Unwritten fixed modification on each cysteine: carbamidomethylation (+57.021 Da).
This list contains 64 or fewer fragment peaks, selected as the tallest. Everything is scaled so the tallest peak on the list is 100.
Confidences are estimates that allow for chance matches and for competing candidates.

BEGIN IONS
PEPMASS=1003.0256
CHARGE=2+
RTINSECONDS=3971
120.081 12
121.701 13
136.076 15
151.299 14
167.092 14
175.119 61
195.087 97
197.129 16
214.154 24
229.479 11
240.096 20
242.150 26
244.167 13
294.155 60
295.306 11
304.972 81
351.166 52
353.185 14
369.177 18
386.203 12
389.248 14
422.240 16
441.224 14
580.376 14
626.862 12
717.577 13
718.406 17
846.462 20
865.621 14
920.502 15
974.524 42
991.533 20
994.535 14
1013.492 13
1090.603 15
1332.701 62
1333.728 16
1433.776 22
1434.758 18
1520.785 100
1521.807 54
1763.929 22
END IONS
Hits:
* QLGSVSTGSTLQQSLELTR (0.99)
Mods: none
Theoretical neutral mass: 2004.0487 Da
Mass error: -6.0 ppm
Matched intensity: 39%
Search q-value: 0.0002
Protein match: Gamma-tubulin complex component 2 (Tubgcp2, Q921G8)
Organism: Mus musculus
Measured neutral mass: 2004.037 Da
Stretches of unproven order: Q1-L2, G3-S4, G8-L11, S14-E16, L17-T18
Peak assignments: y14 at 1520.785; y12 at 1332.701; y1 at 175.119; y8 at 974.524; b2 at 242.150; a2 at 214.154; y13 at 1433.776; y17 at 1763.929; y7 at 846.462; b4-NH3 at 369.177; y6 at 718.406; y3 at 389.248; b4 at 386.203

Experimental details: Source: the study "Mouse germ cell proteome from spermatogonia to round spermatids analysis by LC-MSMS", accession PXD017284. Species: Mus musculus. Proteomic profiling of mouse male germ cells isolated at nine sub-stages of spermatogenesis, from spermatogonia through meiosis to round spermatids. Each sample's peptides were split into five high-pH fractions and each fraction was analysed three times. Conditions of this sample: material: male germ cells; fraction: fraction 3. The enzyme used for digestion was trypsin. The peptide ions were fragmented by HCD; the mass spectrometer was Q Exactive HF.